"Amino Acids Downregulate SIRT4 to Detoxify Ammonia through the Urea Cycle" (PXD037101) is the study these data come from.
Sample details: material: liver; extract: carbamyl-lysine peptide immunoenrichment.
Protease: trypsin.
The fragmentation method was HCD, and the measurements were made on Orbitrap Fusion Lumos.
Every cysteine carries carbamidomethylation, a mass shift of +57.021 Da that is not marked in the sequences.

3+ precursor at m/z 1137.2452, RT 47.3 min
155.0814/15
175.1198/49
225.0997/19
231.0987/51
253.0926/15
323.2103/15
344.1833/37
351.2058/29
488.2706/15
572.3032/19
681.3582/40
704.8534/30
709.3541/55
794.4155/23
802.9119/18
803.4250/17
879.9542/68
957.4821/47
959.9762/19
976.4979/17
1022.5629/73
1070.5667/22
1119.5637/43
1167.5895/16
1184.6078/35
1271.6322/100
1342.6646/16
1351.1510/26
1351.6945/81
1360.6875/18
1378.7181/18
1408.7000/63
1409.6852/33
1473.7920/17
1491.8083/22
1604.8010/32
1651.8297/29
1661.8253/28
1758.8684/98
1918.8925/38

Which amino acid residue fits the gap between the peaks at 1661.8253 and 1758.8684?
Spacing 97.0431 -> proline (P), residue mass 97.0528.

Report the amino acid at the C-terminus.
That is arginine (R).

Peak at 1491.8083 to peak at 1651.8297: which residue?
The distance between the peaks is 160.0214, which fits the residue mass of cysteine (C) with carbamidomethylation, 160.0306.

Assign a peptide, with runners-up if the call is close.
TELLDHPGITLSTICPGPVHSNIYQNYLTR (99%)

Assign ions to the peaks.
* 155.0814 = internal PG
* 175.1198 = y1
* 225.0997 = internal HS
* 231.0987 = b2
* 253.0926 = internal DH
* 344.1833 = b3
* 351.2058 = internal PGPV
* 572.3032 = b5
* 681.3582 = a6
* 704.8534 = y11++
* 709.3541 = b6
* 794.4155 = y6
* 802.9119 = y13++
* 879.9542 = y15++
* 957.4821 = y7
* 959.9762 = y16++
* 976.4979 = b9
* 1070.5667 = y8
* 1167.5895 = y9-NH3
* 1184.6078 = y9
* 1271.6322 = y10
* 1342.6646 = y24-NH3++
* 1360.6875 = b13-H2O
* 1378.7181 = b13
* 1408.7000 = y11
* 1473.7920 = b14-H2O
* 1491.8083 = b14
* 1604.8010 = y13
* 1651.8297 = b15
* 1661.8253 = y14
* 1758.8684 = y15
* 1918.8925 = y16

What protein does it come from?
Dehydrogenase/reductase 7 like 1 (Dhrs7l, A0A140LIS8), residues 217 to 246.

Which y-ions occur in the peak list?
y1, y6, y7, y8, y9, y10, y11, y13, y14, y15 and y16.